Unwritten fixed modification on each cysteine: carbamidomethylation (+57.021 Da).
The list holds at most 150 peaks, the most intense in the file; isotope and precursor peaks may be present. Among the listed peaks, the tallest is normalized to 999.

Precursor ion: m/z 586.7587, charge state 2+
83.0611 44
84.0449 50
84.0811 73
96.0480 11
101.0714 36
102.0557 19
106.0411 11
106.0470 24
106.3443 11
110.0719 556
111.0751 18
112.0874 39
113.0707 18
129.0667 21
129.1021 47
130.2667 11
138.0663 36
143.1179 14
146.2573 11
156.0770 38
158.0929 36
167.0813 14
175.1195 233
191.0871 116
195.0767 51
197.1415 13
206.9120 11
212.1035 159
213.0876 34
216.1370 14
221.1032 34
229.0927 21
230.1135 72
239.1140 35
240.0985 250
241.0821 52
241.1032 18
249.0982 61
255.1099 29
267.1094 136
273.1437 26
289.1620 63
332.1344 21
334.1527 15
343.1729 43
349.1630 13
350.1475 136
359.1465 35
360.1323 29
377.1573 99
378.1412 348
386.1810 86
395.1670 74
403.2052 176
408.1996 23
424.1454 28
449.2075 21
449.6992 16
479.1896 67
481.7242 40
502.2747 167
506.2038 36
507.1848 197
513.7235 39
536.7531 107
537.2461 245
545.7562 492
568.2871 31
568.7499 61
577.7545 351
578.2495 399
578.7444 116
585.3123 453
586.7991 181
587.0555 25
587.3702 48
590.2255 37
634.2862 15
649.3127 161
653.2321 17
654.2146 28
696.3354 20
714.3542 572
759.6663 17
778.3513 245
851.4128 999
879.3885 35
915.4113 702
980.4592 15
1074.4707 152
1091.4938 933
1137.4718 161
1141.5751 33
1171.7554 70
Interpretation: QEHEM(+15.99)VNNR
How sure: 99%
PTMs: oxidation on M5
Molecular formula: C45H73N17O18S
Mass error: -1.0 ppm
Matched intensity: 63%
Cleavages seen: 7 of 8
Interpreted peaks: 84.0449 [imm E-H2O] | 101.0714 [a1] | 102.0557 [imm E] | 110.0719 [imm H] | 111.0751 [imm H+i] | 112.0874 [imm R-NH3] | 158.0929 [y1-NH3] | 175.1195 [y1] | 229.0927 [internal NN] | 230.1135 [a2] | 239.1140 [internal EH-CO] | 240.0985 [b2-H2O] | 241.0821 [b2-NH3] | 241.1032 [b2-H2O+i] | 249.0982 [internal EH-H2O] | 267.1094 [internal EH] | 289.1620 [y2] | 377.1573 [b3-H2O] | 378.1412 [b3-NH3] | 386.1810 [y3-NH3] | 395.1670 [b3] | 403.2052 [y3] | 449.2075 [y7-H2O(2+)] | 449.6992 [y7-NH3(2+)] | 502.2747 [y4] | 506.2038 [b4-H2O] | 507.1848 [b4-NH3] | 513.7235 [y8-H2O(2+)] | 577.7545 [p-H2O(2+)] | 578.2495 [p-NH3(2+)] | 585.3123 [y5-CH4SO] | 649.3127 [y5] | 653.2321 [b5-H2O] | 654.2146 [b5-NH3] | 714.3542 [y6-CH4SO] | 778.3513 [y6] | 851.4128 [y7-CH4SO] | 915.4113 [y7] | 980.4592 [y8-CH4SO]

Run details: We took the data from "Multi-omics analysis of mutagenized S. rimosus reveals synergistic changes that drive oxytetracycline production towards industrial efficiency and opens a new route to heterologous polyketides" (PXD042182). The biological source of the sample is Streptomyces rimosus subsp. rimosus. Recorded for this sample: material: cells. Digestion was done with trypsin. These spectra were measured on Q Exactive HF. Fragments with a clear isotope pattern were recalculated as singly charged ions.